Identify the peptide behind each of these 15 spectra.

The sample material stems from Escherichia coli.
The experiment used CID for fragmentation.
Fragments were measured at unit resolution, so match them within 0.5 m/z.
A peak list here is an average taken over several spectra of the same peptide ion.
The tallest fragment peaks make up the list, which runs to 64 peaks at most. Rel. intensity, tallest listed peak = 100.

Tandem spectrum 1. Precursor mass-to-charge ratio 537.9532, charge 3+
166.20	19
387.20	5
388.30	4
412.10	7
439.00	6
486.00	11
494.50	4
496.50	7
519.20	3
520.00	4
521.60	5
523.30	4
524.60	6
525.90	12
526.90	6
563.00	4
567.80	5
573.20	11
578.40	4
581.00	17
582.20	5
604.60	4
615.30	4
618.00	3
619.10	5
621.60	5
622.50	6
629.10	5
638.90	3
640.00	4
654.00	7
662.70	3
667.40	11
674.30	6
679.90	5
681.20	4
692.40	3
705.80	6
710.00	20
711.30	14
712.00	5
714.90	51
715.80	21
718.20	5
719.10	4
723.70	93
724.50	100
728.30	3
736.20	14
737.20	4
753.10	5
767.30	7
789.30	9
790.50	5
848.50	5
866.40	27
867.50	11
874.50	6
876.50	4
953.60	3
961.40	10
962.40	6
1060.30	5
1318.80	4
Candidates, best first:
1) C(+57.02)LLVSYSDKPLGLF - 0.99
Calculated mass: 1610.8378 Da
Source protein: Aldehyde dehydrogenase B (aldB, P37685)
Residues: 499-512
Species: Escherichia coli
Residues the ladder does not order: C1-L3, K9-L11
Assignments:
- 387.20: b3
- 412.10: b7(2+)
- 486.00: b4
- 573.20: b5
- 638.90: b11(2+)
- 667.40: b12(2+)
- 674.30: y6
- 714.90: b13-18(2+)
- 718.20: b6-18
- 723.70: b13(2+)
- 736.20: b6
- 737.20: b6 M+1
- 789.30: y7
- 876.50: y8

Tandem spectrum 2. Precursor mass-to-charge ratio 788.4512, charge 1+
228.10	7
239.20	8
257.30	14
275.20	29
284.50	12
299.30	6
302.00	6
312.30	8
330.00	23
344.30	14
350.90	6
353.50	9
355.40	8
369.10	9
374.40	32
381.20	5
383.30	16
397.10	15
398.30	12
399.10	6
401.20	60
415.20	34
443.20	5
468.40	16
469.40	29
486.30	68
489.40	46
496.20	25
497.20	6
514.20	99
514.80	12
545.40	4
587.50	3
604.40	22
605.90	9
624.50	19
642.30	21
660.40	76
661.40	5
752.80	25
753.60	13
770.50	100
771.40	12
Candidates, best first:
1) ALDDVKK - 0.99
Calculated mass: 787.4440 Da
Source protein: Protein ElaB (elaB, P0AEH5)
Residues: 46-52
Species: Escherichia coli
Residues the ladder does not order: A1-L2
Assignments:
- 257.30: y2-18
- 275.20: y2
- 374.40: y3
- 397.10: b4-18
- 415.20: b4
- 486.30: a5
- 489.40: y4
- 496.20: b5-18
- 497.20: b5-18 M+1
- 514.20: b5
- 604.40: y5
- 624.50: b6-18
- 642.30: b6
- 770.50: p-18

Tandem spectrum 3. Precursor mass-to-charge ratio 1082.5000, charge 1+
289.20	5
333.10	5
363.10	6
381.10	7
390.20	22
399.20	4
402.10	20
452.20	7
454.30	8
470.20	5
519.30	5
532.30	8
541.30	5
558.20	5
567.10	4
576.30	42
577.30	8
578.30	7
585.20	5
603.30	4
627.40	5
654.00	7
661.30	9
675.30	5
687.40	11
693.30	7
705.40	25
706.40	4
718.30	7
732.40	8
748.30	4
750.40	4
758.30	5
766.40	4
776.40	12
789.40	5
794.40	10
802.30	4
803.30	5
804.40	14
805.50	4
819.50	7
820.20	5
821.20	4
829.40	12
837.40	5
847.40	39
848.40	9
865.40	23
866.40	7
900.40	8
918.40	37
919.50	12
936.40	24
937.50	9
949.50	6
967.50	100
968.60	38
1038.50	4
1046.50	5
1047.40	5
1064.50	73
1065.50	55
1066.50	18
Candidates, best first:
1) DYVEGETAAK - 0.99
Calculated mass: 1081.4928 Da
Source protein: Bifunctional aldehyde-alcohol dehydrogenase AdhE (adhE, P0A9Q7)
Residues: 866-875
Species: Escherichia coli
Residues the ladder does not order: G5-E6
Assignments:
- 390.20: y4
- 576.30: y6
- 577.30: y6 M+1
- 675.30: b6-18
- 687.40: y7-18
- 705.40: y7
- 706.40: y7 M+1
- 776.40: b7-18
- 794.40: b7
- 804.40: y8
- 805.50: y8 M+1
- 847.40: b8-18
- 848.40: b8-18 M+1
- 865.40: b8
- 866.40: b8 M+1
- 918.40: b9-18
- 919.50: b9-18 M+1
- 936.40: b9
- 937.50: b9 M+1
- 967.50: y9
- 968.60: y9 M+1
- 1064.50: p-18

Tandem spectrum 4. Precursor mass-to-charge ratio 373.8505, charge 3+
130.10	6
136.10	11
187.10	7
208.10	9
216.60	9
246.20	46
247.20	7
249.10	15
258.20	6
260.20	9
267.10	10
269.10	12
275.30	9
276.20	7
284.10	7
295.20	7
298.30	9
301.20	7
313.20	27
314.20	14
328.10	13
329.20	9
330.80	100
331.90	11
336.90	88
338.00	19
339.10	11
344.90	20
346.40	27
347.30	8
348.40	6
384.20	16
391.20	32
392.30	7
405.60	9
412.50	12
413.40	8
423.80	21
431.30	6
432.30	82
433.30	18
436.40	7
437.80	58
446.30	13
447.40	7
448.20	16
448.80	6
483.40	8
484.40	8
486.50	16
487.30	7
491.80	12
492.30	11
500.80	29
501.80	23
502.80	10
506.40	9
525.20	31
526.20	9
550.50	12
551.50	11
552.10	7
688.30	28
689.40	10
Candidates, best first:
1) E(-18.01)HYLYWAR - 0.95
Calculated mass: 1118.5298 Da
Source protein: Protein YiiM (yiiM, P32157)
Residues: 63-70
Species: Escherichia coli
Residues the ladder does not order: Y3-L4, A7-R8
Assignments:
- 136.10: imm Y
- 246.20: y2
- 249.10: b2
- 298.30: y4(2+)
- 336.90: y7(3+)
- 344.90: b5(2+)
- 384.20: a3
- 432.30: y3
- 433.30: y3 M+1
- 436.40: y6(2+)
- 437.80: b6(2+)
- 525.20: b4
- 526.20: b4 M+1
- 688.30: b5
- 689.40: b5 M+1

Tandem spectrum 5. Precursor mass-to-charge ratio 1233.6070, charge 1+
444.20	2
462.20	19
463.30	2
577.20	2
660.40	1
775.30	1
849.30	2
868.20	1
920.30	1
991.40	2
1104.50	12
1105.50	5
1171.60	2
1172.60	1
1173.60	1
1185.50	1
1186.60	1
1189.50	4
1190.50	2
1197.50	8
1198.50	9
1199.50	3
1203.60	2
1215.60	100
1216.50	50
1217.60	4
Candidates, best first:
1) EIAAGNTDLSSR - 0.99
Calculated mass: 1232.5997 Da
Source protein: Methyl-accepting chemotaxis protein II (tar, P07017)
Residues: 281-292
Species: Escherichia coli
Residues the ladder does not order: I2-A4, G5-D8, L9-R12
Assignments:
- 462.20: y4
- 463.30: y4 M+1
- 849.30: y8
- 1104.50: y11
- 1105.50: y11 M+1
- 1215.60: p-18

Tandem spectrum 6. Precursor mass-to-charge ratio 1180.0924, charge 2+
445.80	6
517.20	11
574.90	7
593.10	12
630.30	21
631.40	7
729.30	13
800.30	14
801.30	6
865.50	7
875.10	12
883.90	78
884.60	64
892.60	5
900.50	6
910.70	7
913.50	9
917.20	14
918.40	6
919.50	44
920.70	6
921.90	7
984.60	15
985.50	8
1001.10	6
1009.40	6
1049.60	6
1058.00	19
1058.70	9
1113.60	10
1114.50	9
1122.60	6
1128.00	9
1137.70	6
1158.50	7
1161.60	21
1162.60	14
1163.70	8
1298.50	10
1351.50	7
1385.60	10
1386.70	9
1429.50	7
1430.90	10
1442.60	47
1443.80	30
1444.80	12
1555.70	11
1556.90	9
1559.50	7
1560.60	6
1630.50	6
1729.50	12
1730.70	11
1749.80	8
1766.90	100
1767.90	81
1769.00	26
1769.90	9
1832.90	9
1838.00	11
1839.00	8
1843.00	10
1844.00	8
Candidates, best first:
1) DEGGYAPNLGSNAEALAVIAEAVK - 0.99
Calculated mass: 2358.1703 Da
Source protein: Enolase (eno, P0A6P9)
Residues: 208-231
Species: Escherichia coli
Residues the ladder does not order: P7-N8, N12-A13, A20-K24
Assignments:
- 517.20: y5
- 574.90: b6-18
- 593.10: b6
- 630.30: y6
- 631.40: y6 M+1
- 729.30: y7
- 800.30: y8
- 801.30: y8 M+1
- 875.10: y18-18(2+)
- 883.90: y18(2+)
- 900.50: b9-17
- 913.50: y9
- 917.20: b9
- 919.50: y19(2+)
- 984.60: y10
- 985.50: y10 M+1
- 1001.10: y20(2+)
- 1058.00: y22(2+)
- 1113.60: y11
- 1114.50: y11 M+1
- 1122.60: y23(2+)
- 1158.50: b12-17
- 1298.50: y13
- 1385.60: y14
- 1386.70: y14 M+1
- 1429.50: b15-17
- 1442.60: y15
- 1555.70: y16
- 1559.50: b16
- 1560.60: b16 M+1
- 1630.50: b17
- 1729.50: b18
- 1730.70: b18 M+1
- 1749.80: y18-17
- 1766.90: y18
- 1767.90: y18 M+1
- 1838.00: y19
- 1839.00: y19 M+1
- 1843.00: b19
- 1844.00: b19 M+1

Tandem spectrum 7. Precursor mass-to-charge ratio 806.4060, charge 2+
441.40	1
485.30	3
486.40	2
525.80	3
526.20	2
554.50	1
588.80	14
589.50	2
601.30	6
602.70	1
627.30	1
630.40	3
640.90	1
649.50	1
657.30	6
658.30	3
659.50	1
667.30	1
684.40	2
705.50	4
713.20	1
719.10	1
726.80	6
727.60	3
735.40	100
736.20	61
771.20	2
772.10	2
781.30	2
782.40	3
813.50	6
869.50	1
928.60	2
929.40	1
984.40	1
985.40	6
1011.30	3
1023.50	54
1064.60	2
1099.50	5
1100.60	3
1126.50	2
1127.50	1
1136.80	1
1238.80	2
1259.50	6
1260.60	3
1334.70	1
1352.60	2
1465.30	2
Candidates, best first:
1) AAPLC(+57.02)NGDPDDLILK - 0.99
Calculated mass: 1610.7974 Da
Source protein: o-succinylbenzoate synthase (menC, P29208)
Residues: 106-120
Species: Escherichia coli
Residues the ladder does not order: P3-L4, G7-D8, P9-D10, D11-K15
Assignments:
- 485.30: a5
- 601.30: y5
- 630.40: y11(2+)
- 735.40: y13(2+)
- 781.30: b8-18
- 813.50: y7
- 985.40: y9
- 1011.30: b10
- 1099.50: y10
- 1100.60: y10 M+1
- 1259.50: y11
- 1260.60: y11 M+1

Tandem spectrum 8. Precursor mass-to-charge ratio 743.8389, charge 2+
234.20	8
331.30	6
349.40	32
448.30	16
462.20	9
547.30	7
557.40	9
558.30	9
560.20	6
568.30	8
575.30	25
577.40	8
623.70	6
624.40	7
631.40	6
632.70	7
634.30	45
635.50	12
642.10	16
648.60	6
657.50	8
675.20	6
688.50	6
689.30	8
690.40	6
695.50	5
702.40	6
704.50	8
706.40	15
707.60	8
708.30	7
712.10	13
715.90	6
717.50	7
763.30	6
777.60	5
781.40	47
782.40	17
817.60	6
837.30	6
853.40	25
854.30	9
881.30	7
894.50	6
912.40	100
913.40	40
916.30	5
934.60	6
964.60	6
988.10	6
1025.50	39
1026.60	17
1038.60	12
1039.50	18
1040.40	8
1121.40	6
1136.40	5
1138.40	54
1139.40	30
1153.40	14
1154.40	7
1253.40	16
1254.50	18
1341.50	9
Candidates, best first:
1) GFEQLMM(+15.99)WVDSK - 0.99
Calculated mass: 1485.6632 Da
Source protein: DNA gyrase inhibitor (sbmC, P33012)
Residues: 29-40
Species: Escherichia coli
Residues the ladder does not order: G1-F2, S11-K12
Assignments:
- 234.20: y2
- 349.40: y3
- 448.30: y4
- 462.20: b4
- 547.30: a5
- 557.40: b5-18
- 568.30: y9-18(2+)
- 575.30: b5
- 577.40: y9(2+)
- 634.30: y5
- 642.10: y10(2+)
- 689.30: b6-17
- 706.40: b6
- 707.60: b6 M+1
- 763.30: y6-18
- 781.40: y6
- 782.40: y6 M+1
- 853.40: b7
- 854.30: b7 M+1
- 894.50: y7-18
- 912.40: y7
- 913.40: y7 M+1
- 1025.50: y8
- 1026.60: y8 M+1
- 1039.50: b8
- 1040.40: b8 M+1
- 1121.40: b9-17
- 1138.40: b9
- 1139.40: b9 M+1

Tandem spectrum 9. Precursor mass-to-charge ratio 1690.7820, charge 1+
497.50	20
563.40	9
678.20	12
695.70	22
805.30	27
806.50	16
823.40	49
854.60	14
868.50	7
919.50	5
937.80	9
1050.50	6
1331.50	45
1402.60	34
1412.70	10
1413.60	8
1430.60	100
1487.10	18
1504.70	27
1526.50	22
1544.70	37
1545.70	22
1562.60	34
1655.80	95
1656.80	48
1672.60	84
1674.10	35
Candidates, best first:
1) GEYQYLNPNDHVNK - 0.99
Calculated mass: 1689.7747 Da
Source protein: Aspartate ammonia-lyase (aspA, P0AC38)
Residues: 127-140
Species: Escherichia coli
Residues the ladder does not order: G1-E2, Y3-Y5, L6-N7, P8-D10
Assignments:
- 497.50: y4
- 805.30: y7-18
- 823.40: y7
- 868.50: b7
- 919.50: y8-18
- 1050.50: y9
- 1331.50: b11
- 1402.60: a12
- 1412.70: b12-18
- 1413.60: b12-18 M+1
- 1430.60: b12
- 1504.70: y12
- 1526.50: b13-18
- 1544.70: b13
- 1545.70: b13 M+1
- 1672.60: p-18

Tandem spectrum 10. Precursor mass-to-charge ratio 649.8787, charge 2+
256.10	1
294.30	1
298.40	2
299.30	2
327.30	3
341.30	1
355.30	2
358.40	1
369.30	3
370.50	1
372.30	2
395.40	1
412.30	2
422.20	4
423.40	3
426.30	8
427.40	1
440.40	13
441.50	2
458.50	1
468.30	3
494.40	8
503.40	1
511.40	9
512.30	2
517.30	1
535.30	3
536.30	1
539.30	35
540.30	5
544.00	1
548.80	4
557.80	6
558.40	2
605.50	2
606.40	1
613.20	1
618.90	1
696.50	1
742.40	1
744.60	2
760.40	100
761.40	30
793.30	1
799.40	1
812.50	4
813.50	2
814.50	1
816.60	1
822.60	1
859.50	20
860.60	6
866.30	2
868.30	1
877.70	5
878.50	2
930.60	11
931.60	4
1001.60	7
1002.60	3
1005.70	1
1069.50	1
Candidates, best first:
1) ALLAAVPQLGAM(+15.99)K - 0.99
Calculated mass: 1297.7428 Da
Source protein: Glutathione import ATP-binding protein GsiA (gsiA, P75796)
Residues: 267-279
Species: Escherichia coli
Residues the ladder does not order: A1-L2, P7-Q8, G10-K13
Assignments:
- 369.30: b4
- 422.20: y4
- 440.40: b5
- 441.50: b5 M+1
- 511.40: a6
- 535.30: y5
- 536.30: y5 M+1
- 539.30: b6
- 540.30: b6 M+1
- 557.80: y11(2+)
- 760.40: y7
- 761.40: y7 M+1
- 859.50: y8
- 877.70: b9
- 930.60: y9
- 931.60: y9 M+1
- 1001.60: y10
- 1002.60: y10 M+1

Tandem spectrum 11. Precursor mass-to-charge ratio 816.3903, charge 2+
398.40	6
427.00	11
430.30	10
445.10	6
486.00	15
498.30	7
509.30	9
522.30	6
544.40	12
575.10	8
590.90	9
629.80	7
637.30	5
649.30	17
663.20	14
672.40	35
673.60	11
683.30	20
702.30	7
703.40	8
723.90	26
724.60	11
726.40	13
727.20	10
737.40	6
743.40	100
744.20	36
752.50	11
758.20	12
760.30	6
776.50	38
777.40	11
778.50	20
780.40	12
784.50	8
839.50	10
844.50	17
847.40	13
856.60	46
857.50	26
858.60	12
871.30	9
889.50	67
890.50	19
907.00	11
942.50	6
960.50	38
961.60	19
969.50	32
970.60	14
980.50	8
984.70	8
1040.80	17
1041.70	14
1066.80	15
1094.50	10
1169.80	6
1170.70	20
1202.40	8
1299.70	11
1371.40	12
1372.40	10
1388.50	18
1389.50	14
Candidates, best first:
1) GEM(+15.99)EEALIAQNWPK - 0.99
Calculated mass: 1630.7661 Da
Source protein: Putative NAD(P)-binding protein YraR (yraR, P45469)
Residues: 127-140
Species: Escherichia coli
Residues the ladder does not order: G1-E4, P13-K14
Assignments:
- 430.30: y3
- 445.10: b4-18
- 544.40: y4
- 663.20: b6
- 672.40: y5
- 673.60: y5 M+1
- 726.40: y6-17
- 743.40: y6
- 776.50: b7
- 777.40: b7 M+1
- 839.50: y7-17
- 856.60: y7
- 857.50: y7 M+1
- 871.30: b8-18
- 889.50: b8
- 890.50: b8 M+1
- 942.50: b9-18
- 960.50: b9
- 961.60: b9 M+1
- 969.50: y8
- 970.60: y8 M+1
- 1040.80: y9
- 1041.70: y9 M+1
- 1169.80: y10
- 1202.40: b11
- 1388.50: b12
- 1389.50: b12 M+1

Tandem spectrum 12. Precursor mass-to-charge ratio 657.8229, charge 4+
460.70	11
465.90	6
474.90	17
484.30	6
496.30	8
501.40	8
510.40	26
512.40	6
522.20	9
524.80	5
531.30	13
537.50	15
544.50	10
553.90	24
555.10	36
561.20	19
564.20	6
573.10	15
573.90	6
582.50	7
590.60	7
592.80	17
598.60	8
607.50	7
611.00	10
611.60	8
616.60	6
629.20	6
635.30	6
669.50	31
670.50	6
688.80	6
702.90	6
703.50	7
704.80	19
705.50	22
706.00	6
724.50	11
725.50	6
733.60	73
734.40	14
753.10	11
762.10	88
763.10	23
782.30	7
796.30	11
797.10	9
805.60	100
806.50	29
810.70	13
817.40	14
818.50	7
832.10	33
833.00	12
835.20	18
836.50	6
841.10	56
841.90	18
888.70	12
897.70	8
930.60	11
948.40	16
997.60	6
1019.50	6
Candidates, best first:
1) EVC(+57.02)HVPLIASGGAGTMEHFLEAFR - 0.99
Calculated mass: 2627.2625 Da
Source protein: Imidazole glycerol phosphate synthase subunit HisF (hisF, P60664)
Residues: 198-221
Species: Escherichia coli
Residues the ladder does not order: E1-L7, G14-F19, E21-R24
Assignments:
- 474.90: b8(2+)
- 510.40: b9(2+)
- 522.20: y4
- 537.50: y15(3+)
- 553.90: b10(2+)
- 561.20: y16(3+)
- 611.00: b12(2+)
- 635.30: y5
- 669.50: y11(2+)
- 704.80: y12(2+)
- 733.60: y13(2+)
- 762.10: y14(2+)
- 805.60: y15(2+)
- 817.40: b7-18
- 818.50: b7-18 M+1
- 841.10: y16(2+)
- 897.70: y17(2+)
- 948.40: b8
- 997.60: b19(2+)
- 1019.50: b9

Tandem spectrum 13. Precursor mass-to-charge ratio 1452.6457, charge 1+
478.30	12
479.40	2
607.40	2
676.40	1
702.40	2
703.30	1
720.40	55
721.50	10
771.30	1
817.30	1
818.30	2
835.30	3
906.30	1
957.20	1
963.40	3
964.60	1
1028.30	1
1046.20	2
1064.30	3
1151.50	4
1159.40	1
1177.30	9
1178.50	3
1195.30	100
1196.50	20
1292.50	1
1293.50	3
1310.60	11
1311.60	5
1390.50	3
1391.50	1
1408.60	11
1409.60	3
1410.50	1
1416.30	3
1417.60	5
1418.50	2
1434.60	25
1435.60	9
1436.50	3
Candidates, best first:
1) AADMTGADIEAMTR - 0.99
Calculated mass: 1451.6385 Da
Source protein: Large ribosomal subunit protein uL11 (rplK, P0A7J7)
Residues: 114-127
Species: Escherichia coli
Residues the ladder does not order: M4-T5, G6-A7, I9-E10, A11-M12, T13-R14
Assignments:
- 478.30: y4
- 479.40: y4 M+1
- 720.40: y6
- 721.50: y6 M+1
- 835.30: y7
- 963.40: y9
- 964.60: y9 M+1
- 1177.30: b12
- 1178.50: b12 M+1
- 1195.30: y11
- 1196.50: y11 M+1
- 1310.60: y12
- 1311.60: y12 M+1
- 1434.60: p-18

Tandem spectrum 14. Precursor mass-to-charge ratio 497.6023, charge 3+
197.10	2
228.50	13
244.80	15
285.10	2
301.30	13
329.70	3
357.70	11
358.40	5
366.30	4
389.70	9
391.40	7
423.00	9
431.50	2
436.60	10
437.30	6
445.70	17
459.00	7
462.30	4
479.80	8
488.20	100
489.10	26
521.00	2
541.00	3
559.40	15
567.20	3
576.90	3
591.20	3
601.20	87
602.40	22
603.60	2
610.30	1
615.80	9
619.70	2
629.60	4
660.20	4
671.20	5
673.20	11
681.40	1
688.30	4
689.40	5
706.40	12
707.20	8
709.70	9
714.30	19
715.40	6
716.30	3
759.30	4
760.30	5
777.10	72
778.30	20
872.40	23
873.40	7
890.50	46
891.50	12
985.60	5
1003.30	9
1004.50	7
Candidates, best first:
1) FSLEGGDALIPMLK - 0.90
Calculated mass: 1489.7851 Da
Source protein: 2-oxoglutarate dehydrogenase E1 component (sucA, P0AFG3)
Residues: 227-240
Species: Escherichia coli
Residues the ladder does not order: F1-G6, P11-L13
Assignments:
- 244.80: y4(2+)
- 301.30: y5(2+)
- 357.70: y6(2+)
- 436.60: b9-18(2+)
- 445.70: b9(2+)
- 459.00: b4-18
- 488.20: y4
- 489.10: y4 M+1
- 591.20: b6
- 601.20: y5
- 673.20: b13(2+)
- 706.40: b7
- 714.30: y6
- 715.40: y6 M+1
- 777.10: b8
- 890.50: b9
- 891.50: b9 M+1
- 1003.30: b10

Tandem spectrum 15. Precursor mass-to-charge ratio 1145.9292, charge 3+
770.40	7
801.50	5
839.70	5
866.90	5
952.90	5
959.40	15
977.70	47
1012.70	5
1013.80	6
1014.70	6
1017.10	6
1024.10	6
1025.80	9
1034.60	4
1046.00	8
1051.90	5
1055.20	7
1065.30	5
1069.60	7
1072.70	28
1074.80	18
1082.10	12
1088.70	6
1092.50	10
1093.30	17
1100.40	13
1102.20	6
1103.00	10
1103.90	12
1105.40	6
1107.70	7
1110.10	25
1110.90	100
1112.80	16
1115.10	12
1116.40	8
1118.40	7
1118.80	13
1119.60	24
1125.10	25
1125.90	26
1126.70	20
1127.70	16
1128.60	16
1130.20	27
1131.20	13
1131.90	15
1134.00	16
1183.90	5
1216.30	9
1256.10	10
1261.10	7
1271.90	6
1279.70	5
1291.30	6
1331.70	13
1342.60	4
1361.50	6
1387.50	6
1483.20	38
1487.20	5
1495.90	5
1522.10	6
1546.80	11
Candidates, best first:
1) GAM(+15.99)PFRPLLESGNPGTAQIPVTLPTWDEVIGR - 0.90
Calculated mass: 3434.7657 Da
Source protein: Probable 4-deoxy-4-formamido-L-arabinose-phosphoundecaprenol deformylase ArnD (arnD, P76472)
Residues: 175-206
Species: Escherichia coli
Residues the ladder does not order: G1-N13, P14-I19, P20-L23, P24-R32
Assignments:
- 1025.80: y19(2+)
- 1072.70: y9
- 1483.20: y13